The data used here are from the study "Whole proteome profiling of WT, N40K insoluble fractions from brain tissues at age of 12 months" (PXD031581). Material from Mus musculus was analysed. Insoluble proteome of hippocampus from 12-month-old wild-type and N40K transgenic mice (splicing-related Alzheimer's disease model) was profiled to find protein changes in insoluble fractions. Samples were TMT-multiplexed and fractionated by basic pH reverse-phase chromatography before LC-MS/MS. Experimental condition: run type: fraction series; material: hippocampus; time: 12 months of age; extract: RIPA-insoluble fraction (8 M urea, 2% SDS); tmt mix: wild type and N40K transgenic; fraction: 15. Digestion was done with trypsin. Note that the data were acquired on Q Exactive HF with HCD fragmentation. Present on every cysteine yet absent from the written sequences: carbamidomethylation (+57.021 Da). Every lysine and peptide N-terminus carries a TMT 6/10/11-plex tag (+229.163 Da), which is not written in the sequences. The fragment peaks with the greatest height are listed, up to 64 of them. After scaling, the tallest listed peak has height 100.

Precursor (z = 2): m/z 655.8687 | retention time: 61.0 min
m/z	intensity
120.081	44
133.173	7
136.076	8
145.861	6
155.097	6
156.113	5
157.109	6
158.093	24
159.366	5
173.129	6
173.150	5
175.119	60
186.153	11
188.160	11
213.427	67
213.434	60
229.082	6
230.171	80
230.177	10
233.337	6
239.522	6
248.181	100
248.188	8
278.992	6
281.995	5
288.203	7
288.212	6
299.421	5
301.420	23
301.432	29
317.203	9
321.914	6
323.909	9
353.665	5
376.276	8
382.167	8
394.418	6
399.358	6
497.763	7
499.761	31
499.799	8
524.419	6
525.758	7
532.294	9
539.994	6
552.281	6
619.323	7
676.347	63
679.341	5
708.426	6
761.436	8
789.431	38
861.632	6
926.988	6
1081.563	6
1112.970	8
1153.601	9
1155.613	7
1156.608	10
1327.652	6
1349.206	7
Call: SSGASGIFSLR
How sure: very strong
PTMs: only the fixed ones | Mass error: +2.7 ppm | Backbone bonds with an ion: 7 of 10 | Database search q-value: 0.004 | Order not fixed by the main ion series: S2-A4, F8-S9
Explained peaks:
120.081 F immonium
157.109 y(1)-18
158.093 y(1)-17
175.119 y(1)
230.171 cleaved tag
288.203 y(2)
317.203 b(1)
532.294 b(4)
619.323 b(5)
676.347 b(6)
761.436 y(7)-18
789.431 b(7)